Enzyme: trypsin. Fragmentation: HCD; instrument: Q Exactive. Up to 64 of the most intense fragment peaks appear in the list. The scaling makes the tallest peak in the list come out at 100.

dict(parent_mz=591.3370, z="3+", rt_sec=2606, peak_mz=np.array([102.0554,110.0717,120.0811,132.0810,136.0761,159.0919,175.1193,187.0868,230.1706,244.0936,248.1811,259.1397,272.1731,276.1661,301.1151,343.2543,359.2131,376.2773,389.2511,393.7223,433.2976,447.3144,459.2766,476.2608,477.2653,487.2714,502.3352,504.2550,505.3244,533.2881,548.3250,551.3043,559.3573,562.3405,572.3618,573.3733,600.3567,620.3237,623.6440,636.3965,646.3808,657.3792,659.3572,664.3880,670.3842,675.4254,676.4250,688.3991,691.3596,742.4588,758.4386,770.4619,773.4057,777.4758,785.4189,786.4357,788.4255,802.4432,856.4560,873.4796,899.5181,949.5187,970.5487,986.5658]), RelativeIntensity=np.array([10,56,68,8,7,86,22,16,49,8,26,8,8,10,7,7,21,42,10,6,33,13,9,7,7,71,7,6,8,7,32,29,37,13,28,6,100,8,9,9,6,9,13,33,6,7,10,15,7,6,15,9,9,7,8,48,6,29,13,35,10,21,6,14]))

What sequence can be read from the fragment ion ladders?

Neutral mass 1770.989 Da (precursor m/z 591.3370, 3+).

Reading the y ions from the C-terminus, with water plus a proton (19.018) as the start:
y1 175.1193: +156.1015 = R
y2 276.1661: +101.0468 = T
y3 389.2511: +113.0850 = L/I
y4 502.3352: +113.0841 = L/I
y5 559.3573: +57.0221 = G
y6 688.3991: +129.0418 = E
y7 802.4432: +114.0441 = N
y8 873.4796: +71.0364 = A
y9 986.5658: +113.0862 = L/I
What is left from the last y ion to MH+: 785.43 = a stretch of undetermined residues

b series, read from the N-terminus, beginning at a proton (1.007):
b1 359.2131: +358.2058 = E with the terminal +229.16
b2 487.2714: +128.0583 = Q
b3 600.3567: +113.0853 = L/I
b4 786.4357: +186.0790 = W
b5 899.5181: +113.0824 = L/I
b6 970.5487: +71.0306 = A

Peptide match (tmt)-EQLWLANEGLITR; calc. mass 1770.983 Da. The mass differences alone cannot distinguish L from I.

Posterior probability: 99%
Annotation:
600.3567  b3
159.0919  Imm-W
487.2714  b2
230.1706  intact tag
786.4357  b4
559.3573  y5
873.4796  y8
802.4432  y7
572.3618  a3
175.1193  y1
359.2131  b1
758.4386  a4
688.3991  y6
986.5658  y9
856.4560  y8-NH3
899.5181  b5
102.0554  Imm-E
389.2511  y3
276.1661  y2
459.2766  a2
785.4189  y7-NH3
244.0936  int NE
259.1397  y2-NH3
502.3352  y4
301.1151  int NEG
670.3842  y6-H2O
970.5487  b6